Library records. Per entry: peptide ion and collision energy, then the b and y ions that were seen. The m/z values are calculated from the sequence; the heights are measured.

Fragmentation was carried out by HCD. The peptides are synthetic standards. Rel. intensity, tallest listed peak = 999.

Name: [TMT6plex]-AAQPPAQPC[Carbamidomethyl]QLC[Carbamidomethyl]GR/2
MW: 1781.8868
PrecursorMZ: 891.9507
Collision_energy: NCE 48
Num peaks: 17
175.119 110 y1
232.140 70 y2
301.207 999 b1
372.244 739 b2
392.171 70 y3
500.303 500 b3
505.255 60 y4
597.356 30 b4
633.314 40 y5
765.446 30 b6
793.344 20 y6
890.397 150 y7
893.504 20 b7
1018.456 10 y8
1089.493 30 y9
1186.546 50 y10
1283.598 50 y11

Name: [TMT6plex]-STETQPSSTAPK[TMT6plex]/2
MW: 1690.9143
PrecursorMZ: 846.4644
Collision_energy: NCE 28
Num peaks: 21
317.202 100 b1
376.276 60 y1
418.250 70 b2
473.328 999 y2
544.366 180 y3
547.292 230 b3
645.413 90 y4
648.340 200 b4
732.445 40 y5
776.399 779 b5
819.477 40 y6
873.452 30 b6
916.530 739 y7
960.484 50 b7
1044.589 60 y8
1047.516 50 b8
1145.636 110 y9
1148.563 90 b9
1219.600 270 b10
1274.679 30 y10
1375.727 40 y11

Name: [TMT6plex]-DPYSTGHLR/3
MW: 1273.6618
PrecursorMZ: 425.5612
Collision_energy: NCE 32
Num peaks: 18
175.119 230 y1
213.135 150 y3^2+
241.645 100 y4^2+
288.203 160 y2
292.169 90 y5^2+
335.685 50 y6^2+
345.197 939 b1
425.262 340 y3
442.250 999 b2
465.743 20 y8^2+
482.283 599 y4
583.331 529 y5
605.313 470 b3
670.363 719 y6
692.345 160 b4
793.393 30 b5
833.426 70 y7
850.414 60 b6

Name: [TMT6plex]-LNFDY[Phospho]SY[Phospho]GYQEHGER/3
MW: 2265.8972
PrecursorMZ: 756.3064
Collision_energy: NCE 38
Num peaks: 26
175.119 410 y1
181.095 40 y3^2+
249.625 170 y4^2+
304.162 60 y2
314.146 30 y5^2+
343.254 250 b1
361.183 589 y3
457.297 370 b2
459.707 50 y7^2+
488.218 80 y8^2+
498.242 609 y4
604.366 220 b3
609.732 40 y9^2+
627.284 440 y5
653.248 40 y10^2+
719.393 999 b4
755.343 360 y6
918.406 130 y7
962.422 330 b5
975.428 370 y8
1049.454 170 b6
1218.458 50 y9
1292.484 30 b7
1305.490 60 y10
1349.505 110 b8
1512.569 40 b9

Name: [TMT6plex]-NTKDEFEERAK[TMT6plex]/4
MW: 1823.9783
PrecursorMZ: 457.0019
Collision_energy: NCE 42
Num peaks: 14
302.211 220 y3^2+
344.213 869 b1
344.695 260 b4^2+
366.732 490 y4^2+
376.276 749 y1
409.216 60 b5^2+
431.253 300 y5^2+
445.261 589 b2
447.313 420 y2
504.787 699 y6^2+
569.309 649 y7^2+
573.356 90 b3
626.822 999 y8^2+
688.383 100 b4

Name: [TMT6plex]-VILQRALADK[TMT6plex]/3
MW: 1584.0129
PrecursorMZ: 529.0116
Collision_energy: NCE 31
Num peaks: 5
376.276 999 y1
420.287 500 b5^2+
562.340 500 y3
605.379 999 b9^2+
628.898 500 y9^2+

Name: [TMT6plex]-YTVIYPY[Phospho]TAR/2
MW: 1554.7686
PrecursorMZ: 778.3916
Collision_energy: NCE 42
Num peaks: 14
175.119 999 y1
246.156 300 y2
347.204 120 y3
393.234 649 b1
494.281 859 b2
593.350 989 b3
687.286 440 y5
706.434 729 b4
850.349 270 y6
869.497 230 b5
963.434 170 y7
1062.502 90 y8
1163.550 120 y9
1381.664 40 b9

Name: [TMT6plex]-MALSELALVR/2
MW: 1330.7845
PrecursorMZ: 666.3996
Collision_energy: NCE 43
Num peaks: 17
175.119 999 y1
274.187 90 y2
361.211 320 b1
387.271 60 y3
432.248 350 b2
458.309 70 y4
545.332 230 b3
571.393 260 y5
632.364 190 b4
700.435 50 y6
761.406 659 b5
787.467 110 y7
874.491 300 b6
900.551 80 y8
945.528 340 b7
971.588 180 y9
1058.612 50 b8

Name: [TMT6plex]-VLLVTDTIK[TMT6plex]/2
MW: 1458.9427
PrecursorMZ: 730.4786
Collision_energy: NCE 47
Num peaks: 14
329.239 999 b1
376.276 430 y1
442.323 789 b2
489.360 100 y2
555.407 390 b3
590.407 170 y3
654.475 100 b4
705.434 40 y4
755.523 20 b5
806.482 60 y5
870.550 70 b6
905.551 30 y6
971.597 10 b7
1018.635 10 y7

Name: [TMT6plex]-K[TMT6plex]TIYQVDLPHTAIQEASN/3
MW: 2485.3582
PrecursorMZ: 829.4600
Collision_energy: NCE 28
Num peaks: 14
133.061 268 y1
220.093 244 y2
344.742 73 b2^2+
401.284 293 b3^2+
482.815 171 b4^2+
546.845 268 b5^2+
548.231 171 y5
596.379 219 b6^2+
653.892 999 b7^2+
710.434 829 b8^2+
827.490 366 b10^2+
878.014 244 b11^2+
913.532 317 b12^2+
970.074 317 b13^2+

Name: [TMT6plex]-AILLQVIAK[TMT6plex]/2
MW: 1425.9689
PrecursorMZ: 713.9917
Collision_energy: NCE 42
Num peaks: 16
301.207 999 b1
376.276 470 y1
414.291 979 b2
447.313 549 y2
527.375 839 b3
560.397 460 y3
640.460 440 b4
659.465 280 y4
768.518 529 b5
787.524 200 y5
867.586 270 b6
900.608 190 y6
980.671 90 b7
1013.692 120 y7
1051.708 30 b8
1126.776 40 y8

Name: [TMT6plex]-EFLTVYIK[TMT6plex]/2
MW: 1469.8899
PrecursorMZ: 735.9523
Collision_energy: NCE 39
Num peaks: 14
359.213 999 b1
376.276 949 y1
489.360 490 y2
506.281 699 b2
619.365 559 b3
652.423 729 y3
720.413 699 b4
751.492 280 y4
819.481 460 b5
852.539 310 y5
965.623 110 y6
982.545 300 b6
1095.629 100 b7
1112.692 100 y7